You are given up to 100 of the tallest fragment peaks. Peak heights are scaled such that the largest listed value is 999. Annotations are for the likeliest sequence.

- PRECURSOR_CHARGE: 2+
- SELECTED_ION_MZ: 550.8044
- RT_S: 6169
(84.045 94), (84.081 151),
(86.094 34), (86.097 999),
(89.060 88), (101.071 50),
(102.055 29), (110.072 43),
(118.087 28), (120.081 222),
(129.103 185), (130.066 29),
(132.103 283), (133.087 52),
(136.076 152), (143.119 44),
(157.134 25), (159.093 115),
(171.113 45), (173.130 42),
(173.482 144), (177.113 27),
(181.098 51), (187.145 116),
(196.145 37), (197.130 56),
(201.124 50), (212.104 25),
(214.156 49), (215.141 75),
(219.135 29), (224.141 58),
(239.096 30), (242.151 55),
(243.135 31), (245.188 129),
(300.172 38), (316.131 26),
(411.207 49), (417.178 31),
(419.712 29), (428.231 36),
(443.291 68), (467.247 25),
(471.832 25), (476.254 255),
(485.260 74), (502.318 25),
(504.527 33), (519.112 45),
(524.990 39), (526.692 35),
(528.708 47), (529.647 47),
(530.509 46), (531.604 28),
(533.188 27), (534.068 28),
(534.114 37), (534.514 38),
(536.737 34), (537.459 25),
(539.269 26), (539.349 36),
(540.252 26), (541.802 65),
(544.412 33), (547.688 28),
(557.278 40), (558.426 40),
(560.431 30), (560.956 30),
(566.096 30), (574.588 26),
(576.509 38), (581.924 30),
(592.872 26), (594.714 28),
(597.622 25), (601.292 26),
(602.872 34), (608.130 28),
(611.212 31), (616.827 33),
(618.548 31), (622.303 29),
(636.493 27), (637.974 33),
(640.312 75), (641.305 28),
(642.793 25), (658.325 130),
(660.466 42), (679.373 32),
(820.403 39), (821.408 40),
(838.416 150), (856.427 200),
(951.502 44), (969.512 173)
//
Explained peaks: y1 +L at 132.103; y2 +L at 245.188; y4 +PT at 443.291; b2 +QL at 242.151; b3 +W at 428.231; b4 +E at 557.278; b5 +T at 658.325; b7 +PT at 856.427; b8 +L at 969.512; b2-H2O at 224.141; b3-NH3 at 411.207; b4-H2O at 539.269; b4-NH3 at 540.252; b5-H2O at 640.312; b5-NH3 at 641.305; b7-H2O at 838.416; b8-H2O at 951.502; a1 at 101.071; a2 at 214.156; prec-H2O++ at 541.802; internal TL-CO at 187.145; internal TL-H2O at 197.130; internal TL at 215.141; internal LW at 300.172; internal WE at 316.131; internal WET at 417.178; immonium E-H2O at 84.045; immonium L/I at 86.097; immonium E at 102.055; immonium W at 159.093
What it could be: {"QLWETPTLL": "99%"}
Chemical formula: C52H81N11O15
Precursor error: +2.6 ppm
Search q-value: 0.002
Species: Homo sapiens
Neutral mass: 1099.594 Da
Order not shown by the fragments: Q1-L2, P6-T7

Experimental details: The origin of the sample is Homo sapiens. Sample conditions: run type: fraction series; strain: SK-N-MC expressing HLA-A*02:01; material: cells; health: Ewing sarcoma; treatment: interferon gamma; dose: 100 IU/mL; time: 24 h; extract: HLA class I peptides (bb7.2 immunoprecipitation); fraction: 4. Was there a digestion step? No, the peptides were measured without protease treatment. MS instrument: Orbitrap Fusion | fragmentation: HCD.